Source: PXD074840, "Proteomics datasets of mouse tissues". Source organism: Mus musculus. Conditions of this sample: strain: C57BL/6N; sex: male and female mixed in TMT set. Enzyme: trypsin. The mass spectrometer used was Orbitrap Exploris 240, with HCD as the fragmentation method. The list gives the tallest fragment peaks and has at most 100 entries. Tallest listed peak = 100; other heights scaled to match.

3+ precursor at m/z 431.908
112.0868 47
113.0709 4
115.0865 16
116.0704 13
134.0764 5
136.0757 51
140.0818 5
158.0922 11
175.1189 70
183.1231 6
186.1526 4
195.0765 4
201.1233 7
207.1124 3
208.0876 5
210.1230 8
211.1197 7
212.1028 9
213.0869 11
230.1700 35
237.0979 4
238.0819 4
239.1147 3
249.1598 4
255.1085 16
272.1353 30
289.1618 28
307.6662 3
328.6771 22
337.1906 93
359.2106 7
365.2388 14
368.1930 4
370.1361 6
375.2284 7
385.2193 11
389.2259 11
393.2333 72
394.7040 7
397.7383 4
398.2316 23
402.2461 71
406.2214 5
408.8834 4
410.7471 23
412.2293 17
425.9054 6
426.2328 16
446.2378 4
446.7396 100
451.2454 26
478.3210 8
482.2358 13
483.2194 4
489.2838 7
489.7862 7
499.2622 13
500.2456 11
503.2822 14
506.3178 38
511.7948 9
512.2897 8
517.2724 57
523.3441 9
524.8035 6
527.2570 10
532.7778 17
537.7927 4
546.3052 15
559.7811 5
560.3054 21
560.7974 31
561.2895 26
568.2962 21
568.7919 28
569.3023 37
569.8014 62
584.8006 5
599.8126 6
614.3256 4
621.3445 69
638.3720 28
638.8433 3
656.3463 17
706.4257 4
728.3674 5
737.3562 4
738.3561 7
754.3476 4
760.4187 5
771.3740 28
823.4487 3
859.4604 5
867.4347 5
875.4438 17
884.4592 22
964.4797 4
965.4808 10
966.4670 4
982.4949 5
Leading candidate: (+229.16)-YLDRDLNR (almost certain)
Modified residues: a TMT 6/10/11-plex tag on the N-terminus
Share of listed intensity explained: 61%
Cleavages seen: 7 of 7
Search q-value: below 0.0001
What each peak is:
mz,ion
175.1189,y1
289.1618,y2
402.2461,y3
517.2724,y4
337.1906,y5^2+
394.7040,y6^2+
451.2454,y7^2+
393.2333,b1
506.3178,b2
621.3445,b3
389.2259,b4^2+
446.7396,b5^2+
503.2822,b6^2+
560.3054,b7^2+
158.0922,y1-NH3
272.1353,y2-NH3
385.2193,y3-NH3
499.2622,y4-H2O
500.2456,y4-NH3
656.3463,y5-NH3
328.6771,y5-NH3^2+
771.3740,y6-NH3
884.4592,y7-NH3
760.4187,b4-NH3
875.4438,b5-NH3
365.2388,a1
478.3210,a2
425.9054,p-H2O^3+
426.2328,p-NH3^3+
112.0868,imm(R-NH3)
136.0757,imm(Y)
230.1700,tag ion